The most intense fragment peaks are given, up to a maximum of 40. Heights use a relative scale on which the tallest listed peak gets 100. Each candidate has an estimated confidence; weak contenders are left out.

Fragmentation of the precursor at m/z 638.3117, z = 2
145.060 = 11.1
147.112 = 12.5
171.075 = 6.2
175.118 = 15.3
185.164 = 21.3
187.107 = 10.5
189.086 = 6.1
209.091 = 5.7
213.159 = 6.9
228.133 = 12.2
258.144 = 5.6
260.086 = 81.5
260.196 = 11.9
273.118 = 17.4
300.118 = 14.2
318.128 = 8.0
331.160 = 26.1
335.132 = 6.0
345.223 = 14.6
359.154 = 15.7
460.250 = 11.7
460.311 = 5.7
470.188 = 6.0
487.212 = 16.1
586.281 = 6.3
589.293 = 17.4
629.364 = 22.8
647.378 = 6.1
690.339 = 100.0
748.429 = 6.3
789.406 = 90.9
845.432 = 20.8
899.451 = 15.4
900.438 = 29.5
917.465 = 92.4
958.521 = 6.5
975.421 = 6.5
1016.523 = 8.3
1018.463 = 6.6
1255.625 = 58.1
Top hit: SGDVQVTEDAVR [99%]
PTMs: none; Formula: C51H86N16O22; Calculated mass: 1274.6103 Da; Precursor mass error: -1.1 ppm; Intensity explained: 67%; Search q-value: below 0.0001; Source protein: General transcription factor IIF subunit 1 (GTF2F1, P35269); Residues: 449-460; Protein's organism: Homo sapiens; Observed mass: 1274.609 Da; Residues the ladder does not order: S1-G2, A10-V11
Assignments: y(1) = 175.12, y(3) = 345.22, y(4) = 460.25, y(5) = 589.29, y(6) = 690.34, y(7) = 789.41, y(8) = 917.47, b(2) = 145.06, b(3) = 260.09, b(4) = 359.15, b(5) = 487.21, b(6) = 586.28, y(8)-H2O = 899.45, y(8)-NH3 = 900.44, b(5)-NH3 = 470.19, a(4) = 331.16, internal VQ = 228.13

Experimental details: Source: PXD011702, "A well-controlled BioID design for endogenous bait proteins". The biological source of the sample is Homo sapiens. The sample: strain: HCT116; material: cells; treatment: doxorubicin and biotin; dose: doxorubicin 1 µM; biotin 50 µM; time: 24 h; medium: McCoy's 5A with dialyzed FBS; extract: streptavidin enrichment of biotinylated proteins. The peptides come from proteins digested with trypsin. These spectra were measured on Q Exactive. Processing: isotope clusters collapsed and converted to charge 1; other peaks left as measured.